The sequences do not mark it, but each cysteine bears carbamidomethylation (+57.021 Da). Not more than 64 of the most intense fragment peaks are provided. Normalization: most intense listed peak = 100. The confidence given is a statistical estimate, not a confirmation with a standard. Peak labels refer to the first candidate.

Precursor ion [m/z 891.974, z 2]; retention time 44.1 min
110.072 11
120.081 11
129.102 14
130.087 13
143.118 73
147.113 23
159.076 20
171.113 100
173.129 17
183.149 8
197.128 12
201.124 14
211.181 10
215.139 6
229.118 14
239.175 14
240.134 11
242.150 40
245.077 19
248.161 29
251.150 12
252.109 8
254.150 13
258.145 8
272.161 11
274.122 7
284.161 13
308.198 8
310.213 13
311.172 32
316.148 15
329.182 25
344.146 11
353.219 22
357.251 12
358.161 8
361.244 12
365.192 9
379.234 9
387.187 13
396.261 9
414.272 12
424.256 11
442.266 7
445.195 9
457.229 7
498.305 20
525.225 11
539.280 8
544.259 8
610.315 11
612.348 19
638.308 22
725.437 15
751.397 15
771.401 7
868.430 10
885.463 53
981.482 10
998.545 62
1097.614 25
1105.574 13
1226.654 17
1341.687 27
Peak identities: 147.113 y1 +K; 248.161 y2 +T; 361.244 y3 +I; 498.305 y4 +H; 612.348 y5 +N; 725.437 y6 +L; 885.463 y7 +C; 998.545 y8 +I; 1097.614 y9 +V; 1226.654 y10 +E; 1341.687 y11 +D; 771.401 y13²⁺ +SL; 171.113 b2 +GL; 242.150 b3 +A; 329.182 b4 +S; 442.266 b5 +L; 129.102 y1-H2O; 130.087 y1-NH3; 868.430 y7-NH3; 311.172 b4-H2O; 424.256 b5-H2O; 539.280 b6-H2O; 143.118 a2; 414.272 a5; 159.076 AS internal; 173.129 SL-CO internal; 197.128 IT-H2O internal; 201.124 SL internal; 215.139 IT internal; 229.118 LD internal; 245.077 DE internal; 251.150 HI internal; 252.109 NH internal; 254.150 LAS-H2O internal; 272.161 LAS internal; 274.122 IC internal; 316.148 SLD internal; 344.146 DEV internal; 358.161 LDE internal; 365.192 LNH internal; 387.187 ASLD internal; 445.195 SLDE internal; 457.229 LDEV internal; 525.225 CLNH internal; 110.072 H immonium
First choice: GLASLDEVICLNHITK 99%
Molecular formula: C77H131N21O25S; Monoisotopic mass: 1781.9346 Da; Bonds covered: 14 of 15; Protein's organism: Salmo salar; Measured neutral mass: 1781.933 Da

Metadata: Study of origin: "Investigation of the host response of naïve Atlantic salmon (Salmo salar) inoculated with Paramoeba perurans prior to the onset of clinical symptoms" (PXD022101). The sample was taken from Salmo salar. The proteins were cleaved with trypsin. How were the spectra acquired? On Q Exactive, using HCD.